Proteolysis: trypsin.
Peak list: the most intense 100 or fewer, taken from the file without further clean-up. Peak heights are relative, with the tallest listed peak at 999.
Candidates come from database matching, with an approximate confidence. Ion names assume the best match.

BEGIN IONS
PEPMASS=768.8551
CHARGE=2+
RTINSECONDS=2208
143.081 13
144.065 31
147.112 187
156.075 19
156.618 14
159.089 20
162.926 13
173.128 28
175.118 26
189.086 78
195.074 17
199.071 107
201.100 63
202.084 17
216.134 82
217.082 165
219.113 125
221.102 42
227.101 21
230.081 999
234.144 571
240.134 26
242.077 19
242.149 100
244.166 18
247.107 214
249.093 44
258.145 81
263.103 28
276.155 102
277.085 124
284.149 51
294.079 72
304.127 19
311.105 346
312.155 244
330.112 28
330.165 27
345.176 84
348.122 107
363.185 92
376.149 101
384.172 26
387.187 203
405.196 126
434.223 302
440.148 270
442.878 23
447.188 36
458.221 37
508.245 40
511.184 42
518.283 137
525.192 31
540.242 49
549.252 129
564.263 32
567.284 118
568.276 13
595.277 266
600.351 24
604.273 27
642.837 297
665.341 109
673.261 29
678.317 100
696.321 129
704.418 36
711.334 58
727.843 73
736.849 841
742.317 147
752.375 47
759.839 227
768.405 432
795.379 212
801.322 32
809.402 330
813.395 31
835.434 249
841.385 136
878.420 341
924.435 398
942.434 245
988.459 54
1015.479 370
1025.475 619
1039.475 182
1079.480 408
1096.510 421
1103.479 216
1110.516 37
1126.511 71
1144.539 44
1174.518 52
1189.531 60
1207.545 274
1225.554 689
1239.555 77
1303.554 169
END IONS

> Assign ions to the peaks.
mz,ion
147.112,y1
234.144,y2
363.185,y3
434.223,y4
549.252,y5
696.321,y6
795.379,y7
942.434,y8
1079.480,y9
540.242,y9 2+
1207.545,y10
604.273,y10 2+
711.334,y12 2+
217.082,b2
330.165,b3
458.221,b4
595.277,b5
742.317,b6
841.385,b7
988.459,b8
1103.479,b9
1174.518,b10
1303.554,b11
216.134,y2-H2O
345.176,y3-H2O
678.317,y6-H2O
878.420,y8-CH4SO
1015.479,y9-CH4SO
508.245,y9-CH4SO 2+
1189.531,y10-H2O
199.071,b2-H2O
312.155,b3-H2O
1039.475,b9-CH4SO
1110.516,b10-CH4SO
1239.555,b11-CH4SO
189.086,a2
567.284,a5
813.395,a7
736.849,precursor-CH4SO 2+
759.839,precursor-H2O 2+
384.172,int. HM[Oxidation]V

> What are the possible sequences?
DTLQHM[Oxidation]VFDAESK [almost certain]